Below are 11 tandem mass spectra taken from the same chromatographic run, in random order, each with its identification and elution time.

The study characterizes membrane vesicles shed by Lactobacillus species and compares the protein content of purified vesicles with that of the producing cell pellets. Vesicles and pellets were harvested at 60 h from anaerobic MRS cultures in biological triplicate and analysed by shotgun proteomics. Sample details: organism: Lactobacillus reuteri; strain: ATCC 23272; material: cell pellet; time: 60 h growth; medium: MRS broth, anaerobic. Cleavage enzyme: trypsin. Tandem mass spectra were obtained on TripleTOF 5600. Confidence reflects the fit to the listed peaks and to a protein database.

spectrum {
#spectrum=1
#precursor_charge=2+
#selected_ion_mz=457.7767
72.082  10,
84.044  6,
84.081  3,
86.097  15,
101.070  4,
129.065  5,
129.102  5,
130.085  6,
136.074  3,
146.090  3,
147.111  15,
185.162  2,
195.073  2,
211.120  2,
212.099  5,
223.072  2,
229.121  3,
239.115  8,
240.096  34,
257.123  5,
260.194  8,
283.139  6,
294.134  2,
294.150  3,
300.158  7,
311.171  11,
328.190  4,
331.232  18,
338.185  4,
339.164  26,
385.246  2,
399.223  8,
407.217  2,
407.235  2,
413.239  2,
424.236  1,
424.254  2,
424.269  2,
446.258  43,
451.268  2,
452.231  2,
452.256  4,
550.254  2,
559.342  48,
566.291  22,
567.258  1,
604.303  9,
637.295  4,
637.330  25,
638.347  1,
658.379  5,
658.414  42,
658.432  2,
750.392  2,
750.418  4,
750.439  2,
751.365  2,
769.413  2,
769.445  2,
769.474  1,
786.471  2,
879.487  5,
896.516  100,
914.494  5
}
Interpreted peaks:
147.111,y1 +K
260.194,y2 +I
331.232,y3 +A
446.258,y4 +D
559.342,y5 +I
658.414,y6 +V
786.471,y7 +Q
257.123,b2 +QQ
129.102,y1-18
130.085,y1-17
769.445,y7-17
239.115,b2-18
240.096,b2-17
338.185,b3-18
339.164,b3-17
451.268,b4-18
452.256,b4-17
566.291,b5-18
637.330,b6-18
750.418,b7-18
101.070,a1
328.190,a3
229.121,int ID
300.158,int IDA
399.223,int VIDA
413.239,int IDAI
72.082,Imm-V
84.044,Imm-Q-17
84.081,Imm-K-17
86.097,Imm-L/I
Top hit: QQVIDAIK (99%)
RT: 53.3 min

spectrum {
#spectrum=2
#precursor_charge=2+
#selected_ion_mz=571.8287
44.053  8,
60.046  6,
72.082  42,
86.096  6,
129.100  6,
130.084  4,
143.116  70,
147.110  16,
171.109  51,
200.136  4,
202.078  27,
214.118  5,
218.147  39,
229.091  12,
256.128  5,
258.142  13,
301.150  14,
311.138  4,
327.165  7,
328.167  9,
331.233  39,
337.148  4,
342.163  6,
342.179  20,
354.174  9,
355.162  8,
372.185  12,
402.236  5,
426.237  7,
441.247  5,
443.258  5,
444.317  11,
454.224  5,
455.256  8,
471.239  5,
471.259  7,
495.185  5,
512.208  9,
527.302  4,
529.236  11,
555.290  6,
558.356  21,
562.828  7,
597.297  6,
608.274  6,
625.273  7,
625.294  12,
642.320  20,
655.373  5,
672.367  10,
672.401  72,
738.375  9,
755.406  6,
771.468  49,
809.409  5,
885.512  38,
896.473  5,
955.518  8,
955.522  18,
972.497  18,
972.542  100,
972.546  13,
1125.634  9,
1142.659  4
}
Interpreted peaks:
147.110,y1 +K
218.147,y2 +A
331.233,y3 +I
444.317,y4 +I
558.356,y5 +N
672.401,y6 +N
771.468,y7 +V
885.512,y8 +N
443.258,y8^2+
972.546,y9 +S
171.109,b2 +AV
258.142,b3 +S
372.185,b4 +N
471.259,b5 +V
129.100,y1-18
130.084,y1-17
200.136,y2-18
655.373,y6-17
955.522,y9-17
527.302,y10-18^2+
354.174,b4-18
355.162,b4-17
454.224,b5-17
143.116,a2
562.828,prec-18^2+
1142.659,prec
202.078,int SN
214.118,int NV
229.091,int NN
301.150,int VSN
342.179,int NNI
441.247,int VNNI
455.256,int NNII
60.046,Imm-S
72.082,Imm-V
86.096,Imm-L/I
Top hit: AVSNVNNIIAK (99%)
RT: 53.4 min

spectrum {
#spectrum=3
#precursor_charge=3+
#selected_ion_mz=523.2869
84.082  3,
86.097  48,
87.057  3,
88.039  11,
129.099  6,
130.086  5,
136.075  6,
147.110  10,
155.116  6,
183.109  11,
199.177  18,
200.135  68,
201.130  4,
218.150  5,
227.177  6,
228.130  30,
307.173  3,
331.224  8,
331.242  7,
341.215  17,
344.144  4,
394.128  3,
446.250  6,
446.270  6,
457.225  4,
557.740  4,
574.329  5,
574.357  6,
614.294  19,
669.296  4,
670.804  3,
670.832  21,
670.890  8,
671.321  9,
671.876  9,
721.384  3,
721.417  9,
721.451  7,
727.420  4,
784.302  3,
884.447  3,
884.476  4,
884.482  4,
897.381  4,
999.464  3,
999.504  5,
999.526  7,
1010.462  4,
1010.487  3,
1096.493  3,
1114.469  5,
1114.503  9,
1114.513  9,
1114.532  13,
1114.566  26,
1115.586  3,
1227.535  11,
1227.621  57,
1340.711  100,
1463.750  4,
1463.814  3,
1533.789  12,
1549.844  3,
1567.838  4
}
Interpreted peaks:
147.110,y1 +K
218.150,y2 +A
331.242,y3 +I
446.270,y4 +D
574.357,y5 +K
721.417,y6 +F
884.482,y7 +Y
999.504,y8 +D
1114.532,y9 +D
1227.621,y10 +L
614.294,y10^2+
1340.711,y11 +L
670.832,y11^2+
727.420,y12^2+ +L
228.130,b2 +NL
341.215,b3 +L
129.099,y1-18
130.086,y1-17
201.130,y2-17
1096.493,y9-18
87.057,a1
200.135,a2
1567.838,prec
199.177,int LL-28
227.177,int LL
344.144,int LDD
394.128,int DDY
457.225,int LLDD
84.082,Imm-K-17
86.097,Imm-L/I
88.039,Imm-D
136.075,Imm-Y
Top hit: NLLLDDYFKDIAK (99%)
RT: 87.3 min

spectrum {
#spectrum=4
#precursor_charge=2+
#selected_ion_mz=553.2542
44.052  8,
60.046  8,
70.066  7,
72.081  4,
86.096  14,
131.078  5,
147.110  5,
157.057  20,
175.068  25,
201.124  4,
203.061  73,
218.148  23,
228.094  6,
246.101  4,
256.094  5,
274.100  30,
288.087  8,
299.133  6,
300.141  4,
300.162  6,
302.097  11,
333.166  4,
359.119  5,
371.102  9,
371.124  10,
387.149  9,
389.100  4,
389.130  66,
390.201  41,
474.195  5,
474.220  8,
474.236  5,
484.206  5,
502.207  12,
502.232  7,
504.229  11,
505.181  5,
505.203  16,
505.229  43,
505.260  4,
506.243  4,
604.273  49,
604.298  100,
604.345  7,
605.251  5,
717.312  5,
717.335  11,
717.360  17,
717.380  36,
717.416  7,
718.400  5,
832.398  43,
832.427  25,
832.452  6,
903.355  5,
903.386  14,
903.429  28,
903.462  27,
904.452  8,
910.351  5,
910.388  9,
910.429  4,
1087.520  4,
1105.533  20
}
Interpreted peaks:
147.110,y1 +K
218.148,y2 +A
333.166,y3 +D
390.201,y4 +G
505.229,y5 +D
604.298,y6 +V
717.380,y7 +I
832.398,y8 +D
903.429,y9 +A
203.061,b2 +SD
274.100,b3 +A
389.130,b4 +D
502.207,b5 +I
201.124,y2-17
256.094,b3-18
371.124,b4-18
484.206,b5-18
60.046,a1
175.068,a2
246.101,a3
474.220,a5
302.097,int DAD
359.119,int DGDA
387.149,int VDGD
72.081,Imm-V
86.096,Imm-L/I
Top hit: SDADIVDGDAK (99%)
RT: 46.7 min

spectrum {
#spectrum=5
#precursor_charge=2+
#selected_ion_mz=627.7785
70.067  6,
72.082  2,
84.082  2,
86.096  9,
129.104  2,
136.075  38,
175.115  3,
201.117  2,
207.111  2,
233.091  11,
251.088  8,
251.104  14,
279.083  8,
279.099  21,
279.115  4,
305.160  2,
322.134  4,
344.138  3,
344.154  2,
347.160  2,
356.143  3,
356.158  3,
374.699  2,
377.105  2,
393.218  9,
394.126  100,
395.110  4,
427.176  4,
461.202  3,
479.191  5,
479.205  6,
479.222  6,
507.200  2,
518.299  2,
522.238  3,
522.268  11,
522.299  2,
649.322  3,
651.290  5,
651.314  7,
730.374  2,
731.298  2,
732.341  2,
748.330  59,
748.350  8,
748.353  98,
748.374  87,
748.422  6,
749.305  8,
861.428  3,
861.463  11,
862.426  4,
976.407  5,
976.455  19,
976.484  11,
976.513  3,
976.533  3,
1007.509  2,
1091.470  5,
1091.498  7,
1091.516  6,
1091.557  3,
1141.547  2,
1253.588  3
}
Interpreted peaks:
175.115,y1 +R
393.218,y3 +AF
522.268,y4 +E
651.314,y5 +E
748.353,y6 +P
374.699,y6^2+
861.463,y7 +L
976.484,y8 +D
1091.498,y9 +D
279.099,b2 +YD
394.126,b3 +D
507.200,b4 +L
305.160,y2-17
730.374,y6-18
251.104,a2
479.222,a4
356.143,int PEE
70.067,Imm-P
86.096,Imm-L/I
136.075,Imm-Y
Top hit: YDDLPEEAFR (99%)
RT: 62.9 min

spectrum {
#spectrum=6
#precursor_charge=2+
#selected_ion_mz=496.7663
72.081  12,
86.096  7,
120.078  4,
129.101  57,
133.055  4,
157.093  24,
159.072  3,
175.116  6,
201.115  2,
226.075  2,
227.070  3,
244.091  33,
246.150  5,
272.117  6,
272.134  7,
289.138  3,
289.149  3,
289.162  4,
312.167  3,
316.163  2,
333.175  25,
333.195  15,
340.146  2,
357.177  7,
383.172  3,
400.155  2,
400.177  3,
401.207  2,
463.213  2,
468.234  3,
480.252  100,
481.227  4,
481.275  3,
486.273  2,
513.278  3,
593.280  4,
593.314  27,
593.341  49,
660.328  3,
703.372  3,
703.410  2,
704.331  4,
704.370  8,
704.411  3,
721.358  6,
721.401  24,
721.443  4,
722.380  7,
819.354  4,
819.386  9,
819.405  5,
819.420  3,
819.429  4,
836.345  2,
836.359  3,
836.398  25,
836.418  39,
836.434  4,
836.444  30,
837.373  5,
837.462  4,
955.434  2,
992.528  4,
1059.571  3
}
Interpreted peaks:
175.116,y1 +R
246.150,y2 +A
333.195,y3 +S
480.252,y4 +F
593.341,y5 +L
721.401,y6 +Q
836.434,y7 +D
468.234,y8^2+ +V
157.093,b2 +GV
272.117,b3 +D
400.177,b4 +Q
513.278,b5 +L
660.328,b6 +F
316.163,y3-17
463.213,y4-17
703.372,y6-18
704.370,y6-17
819.405,y7-17
129.101,a2
159.072,int SA
244.091,int DQ
357.177,int DQL
72.081,Imm-V
86.096,Imm-L/I
120.078,Imm-F
Top hit: GVDQLFSAR (99%)
RT: 63.2 min

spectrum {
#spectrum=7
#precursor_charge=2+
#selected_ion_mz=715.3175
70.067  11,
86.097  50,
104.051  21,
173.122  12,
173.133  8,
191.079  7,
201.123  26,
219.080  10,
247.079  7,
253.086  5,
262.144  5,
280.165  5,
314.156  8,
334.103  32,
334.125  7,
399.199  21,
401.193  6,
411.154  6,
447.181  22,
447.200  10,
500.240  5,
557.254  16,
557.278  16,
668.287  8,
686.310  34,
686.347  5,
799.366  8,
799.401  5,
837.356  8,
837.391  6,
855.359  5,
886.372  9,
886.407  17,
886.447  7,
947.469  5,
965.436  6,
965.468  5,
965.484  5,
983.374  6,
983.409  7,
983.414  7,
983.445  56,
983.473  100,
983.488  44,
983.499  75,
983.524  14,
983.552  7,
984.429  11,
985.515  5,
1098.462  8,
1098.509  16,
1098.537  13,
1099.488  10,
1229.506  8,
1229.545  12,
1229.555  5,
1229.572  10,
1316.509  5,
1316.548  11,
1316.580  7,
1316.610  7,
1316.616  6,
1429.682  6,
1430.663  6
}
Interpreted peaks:
262.144,y2 +DK
399.199,y3 +H
500.240,y4 +T
557.278,y5 +G
686.310,y6 +E
799.401,y7 +I
886.407,y8 +S
983.473,y9 +P
1098.509,y10 +D
1229.545,y11 +M
1316.580,y12 +S
201.123,b2 +IS
447.200,b4 +MD
668.287,y6-18
965.468,y9-18
314.156,b3-18
855.359,b8-18
173.133,a2
1429.682,prec
219.080,int SM
247.079,int MD
334.103,int SMD
70.067,Imm-P
86.097,Imm-L/I
104.051,Imm-M
1430.663,prec isotope
Top hit: ISMDPSIEGTHDK (99%)
RT: 53.9 min

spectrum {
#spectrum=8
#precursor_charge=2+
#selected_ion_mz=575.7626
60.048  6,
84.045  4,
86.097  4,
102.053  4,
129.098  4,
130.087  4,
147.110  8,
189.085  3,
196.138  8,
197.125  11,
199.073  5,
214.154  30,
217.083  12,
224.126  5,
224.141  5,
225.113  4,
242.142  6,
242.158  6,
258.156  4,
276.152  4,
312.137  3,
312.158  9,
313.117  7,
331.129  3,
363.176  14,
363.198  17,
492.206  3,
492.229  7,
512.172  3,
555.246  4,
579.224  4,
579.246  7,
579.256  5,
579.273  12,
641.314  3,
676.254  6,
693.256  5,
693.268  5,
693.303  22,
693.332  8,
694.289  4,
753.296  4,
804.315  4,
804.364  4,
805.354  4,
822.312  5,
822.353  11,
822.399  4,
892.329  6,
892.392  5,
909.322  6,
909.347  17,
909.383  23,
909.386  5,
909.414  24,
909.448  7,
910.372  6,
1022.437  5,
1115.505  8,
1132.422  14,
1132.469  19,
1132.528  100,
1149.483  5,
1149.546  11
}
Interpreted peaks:
147.110,y1 +K
276.152,y2 +E
363.198,y3 +S
492.229,y4 +E
579.256,y5 +S
693.303,y6 +N
822.353,y7 +E
909.383,y8 +S
1022.437,y9 +L
242.158,b2 +QL
130.087,y1-17
676.254,y6-17
804.315,y7-18
892.329,y8-17
224.141,b2-18
312.158,b3-17
555.246,b5-17
641.314,b6-18
214.154,a2
313.117,int SEN-18
331.129,int SEN
84.045,Imm-E-18
86.097,Imm-L/I
102.053,Imm-E
Top hit: QLSENSESEK (99%)
RT: 36.7 min

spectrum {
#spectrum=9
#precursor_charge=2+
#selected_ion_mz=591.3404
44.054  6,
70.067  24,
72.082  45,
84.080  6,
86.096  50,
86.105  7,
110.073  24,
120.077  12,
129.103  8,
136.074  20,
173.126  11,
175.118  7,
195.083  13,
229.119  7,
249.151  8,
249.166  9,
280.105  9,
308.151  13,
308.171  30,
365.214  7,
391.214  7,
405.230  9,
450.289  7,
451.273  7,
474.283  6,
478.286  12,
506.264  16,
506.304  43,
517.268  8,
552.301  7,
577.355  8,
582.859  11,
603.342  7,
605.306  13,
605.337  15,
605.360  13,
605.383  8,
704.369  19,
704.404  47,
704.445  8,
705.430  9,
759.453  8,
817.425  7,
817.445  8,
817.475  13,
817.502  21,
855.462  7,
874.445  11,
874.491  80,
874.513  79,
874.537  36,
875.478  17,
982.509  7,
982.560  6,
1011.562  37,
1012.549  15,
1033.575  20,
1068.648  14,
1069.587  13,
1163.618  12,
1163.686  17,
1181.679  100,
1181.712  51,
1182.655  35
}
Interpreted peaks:
175.118,y1 +R
405.230,y3 +MV
605.337,y5 +TV
704.404,y6 +V
817.502,y7 +L
874.513,y8 +G
1011.562,y9 +H
506.304,y9^2+
308.171,b3 +IGH
478.286,b5 +GL
577.355,b6 +V
759.453,b8-18
450.289,a5
1181.679,prec
72.082,Imm-V
86.096,Imm-L/I
110.073,Imm-H
1012.549,y9 isotope
Top hit: IGHGLVTVMVR (99%)
RT: 79.5 min

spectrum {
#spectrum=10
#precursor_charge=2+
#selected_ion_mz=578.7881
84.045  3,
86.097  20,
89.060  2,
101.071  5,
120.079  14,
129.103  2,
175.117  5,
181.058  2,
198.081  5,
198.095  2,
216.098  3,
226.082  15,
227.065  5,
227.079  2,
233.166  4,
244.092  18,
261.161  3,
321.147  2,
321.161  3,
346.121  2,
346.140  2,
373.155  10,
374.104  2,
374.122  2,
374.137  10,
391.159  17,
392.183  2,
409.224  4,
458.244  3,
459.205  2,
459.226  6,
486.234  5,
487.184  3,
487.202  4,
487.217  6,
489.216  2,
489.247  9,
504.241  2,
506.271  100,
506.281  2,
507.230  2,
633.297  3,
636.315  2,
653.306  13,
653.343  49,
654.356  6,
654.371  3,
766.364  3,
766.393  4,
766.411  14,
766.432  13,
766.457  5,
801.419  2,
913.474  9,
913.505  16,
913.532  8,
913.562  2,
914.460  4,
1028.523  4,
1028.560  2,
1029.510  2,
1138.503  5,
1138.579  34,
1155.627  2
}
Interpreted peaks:
175.117,y1 +R
409.224,y3 +AY
506.271,y4 +P
653.343,y5 +F
766.432,y6 +L
913.505,y7 +F
1028.523,y8 +D
244.092,b2 +QD
391.159,b3 +F
504.241,b4 +L
321.161,y2-17
392.183,y3-17
489.247,y4-17
636.315,y5-17
226.082,b2-18
227.065,b2-17
373.155,b3-18
374.137,b3-17
486.234,b4-18
487.217,b4-17
633.297,b5-18
801.419,b7-18
101.071,a1
216.098,a2
233.166,int FL-28
261.161,int FL
84.045,Imm-Q-17
86.097,Imm-L/I
120.079,Imm-F
654.356,y5 isotope
1029.510,y8 isotope
Top hit: QDFLFPAYR (99%)
RT: 71.0 min

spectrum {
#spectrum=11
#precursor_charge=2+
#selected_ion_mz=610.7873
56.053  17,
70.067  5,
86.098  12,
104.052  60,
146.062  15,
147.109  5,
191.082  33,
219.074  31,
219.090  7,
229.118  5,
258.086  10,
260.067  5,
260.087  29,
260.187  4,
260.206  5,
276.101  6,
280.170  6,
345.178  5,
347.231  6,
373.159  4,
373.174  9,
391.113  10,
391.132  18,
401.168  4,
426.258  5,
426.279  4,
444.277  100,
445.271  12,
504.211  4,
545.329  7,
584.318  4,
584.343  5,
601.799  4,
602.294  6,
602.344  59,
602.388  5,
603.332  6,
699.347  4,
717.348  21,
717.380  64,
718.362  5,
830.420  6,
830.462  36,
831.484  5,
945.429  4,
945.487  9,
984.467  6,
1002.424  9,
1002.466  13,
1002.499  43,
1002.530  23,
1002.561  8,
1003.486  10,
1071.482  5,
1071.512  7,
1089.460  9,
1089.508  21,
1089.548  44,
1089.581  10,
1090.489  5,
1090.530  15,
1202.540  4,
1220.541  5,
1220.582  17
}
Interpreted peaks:
147.109,y1 +K
260.206,y2 +I
347.231,y3 +S
444.277,y4 +P
545.329,y5 +T
602.344,y6 +G
717.380,y7 +D
830.462,y8 +L
945.487,y9 +D
1002.499,y10 +G
1089.548,y11 +S
219.074,b2 +MS
276.101,b3 +G
391.132,b4 +D
504.211,b5 +L
426.279,y4-18
584.343,y6-18
699.347,y7-18
984.467,y10-18
1071.512,y11-18
258.086,b3-18
191.082,a2
601.799,prec-18^2+
602.294,prec-17^2+
1220.582,prec
229.118,int DL
260.087,int SGD
373.174,int SGDL
401.168,int GDLD
70.067,Imm-P
86.098,Imm-L/I
104.052,Imm-M
1003.486,y10 isotope
Top hit: MSGDLDGTPSIK (99%)
RT: 53.3 min